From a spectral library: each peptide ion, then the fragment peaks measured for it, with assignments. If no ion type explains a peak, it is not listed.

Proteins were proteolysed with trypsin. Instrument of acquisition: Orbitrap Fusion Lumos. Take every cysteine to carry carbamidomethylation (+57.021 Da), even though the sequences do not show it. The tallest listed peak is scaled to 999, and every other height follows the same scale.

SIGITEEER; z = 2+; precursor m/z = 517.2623
[102.055,15] Imm-E;
[143.118,67] internal IG-CO;
[158.093,12] y1-NH3+;
[171.112,20] internal IG;
[173.128,740] a2+;
[175.119,78] y1+;
[201.123,132] b2+;
[258.144,150] b3+;
[304.160,56] y2+;
[332.153,11] y5++;
[408.198,13] y7-H2O++;
[433.203,46] y3+;
[562.246,48] y4+;
[663.293,414] y5+;
[776.381,58] y6+;
[815.388,37] y7-H2O+;
[833.398,999] y7+
Conf.: 0.99